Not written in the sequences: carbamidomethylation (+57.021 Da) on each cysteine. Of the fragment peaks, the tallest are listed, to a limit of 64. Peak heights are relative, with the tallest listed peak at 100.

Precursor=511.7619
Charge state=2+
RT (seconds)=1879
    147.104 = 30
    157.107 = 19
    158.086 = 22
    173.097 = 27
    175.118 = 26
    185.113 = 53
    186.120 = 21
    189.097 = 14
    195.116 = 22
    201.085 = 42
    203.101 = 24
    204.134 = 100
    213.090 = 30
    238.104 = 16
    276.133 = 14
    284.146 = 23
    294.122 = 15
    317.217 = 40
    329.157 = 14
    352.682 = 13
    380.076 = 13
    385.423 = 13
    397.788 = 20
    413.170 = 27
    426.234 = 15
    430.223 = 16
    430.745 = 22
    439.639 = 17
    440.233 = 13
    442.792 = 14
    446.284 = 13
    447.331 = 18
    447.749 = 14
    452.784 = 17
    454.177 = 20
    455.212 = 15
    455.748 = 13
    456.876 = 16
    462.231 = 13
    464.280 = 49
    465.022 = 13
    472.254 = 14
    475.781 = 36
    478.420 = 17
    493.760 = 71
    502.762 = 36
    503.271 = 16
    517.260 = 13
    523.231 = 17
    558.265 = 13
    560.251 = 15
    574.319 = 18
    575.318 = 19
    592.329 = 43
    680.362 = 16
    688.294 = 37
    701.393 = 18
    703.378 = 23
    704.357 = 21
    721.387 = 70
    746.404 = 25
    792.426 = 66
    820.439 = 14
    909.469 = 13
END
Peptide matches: {"ETAEQFLGK": "99%"}
Mods: none
Share of listed intensity explained: 30%
Cleavages seen: 4 of 8
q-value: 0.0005
Protein match: Chaperonin protein BiP (TGME49_311720, A0A125YJG5)
Location: 164-172
Organism: Toxoplasma gondii
Marked peaks:
mz,ion
204.134,y2
721.387,y6
792.426,y7
317.217,y3
688.294,b6-H2O
213.090,b2-H2O
413.170,b4-H2O
203.101,a2
703.378,y6-H2O
704.357,y6-NH3
575.318,y5-NH3
352.682,y6-NH3²⁺

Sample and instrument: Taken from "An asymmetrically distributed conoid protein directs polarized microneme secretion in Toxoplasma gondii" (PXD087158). Species of origin: Toxoplasma gondii ME49. Conditions of this sample: extract: streptavidin enrichment of biotinylated proteins, in-gel tryptic digest. The digest was prepared with trypsin.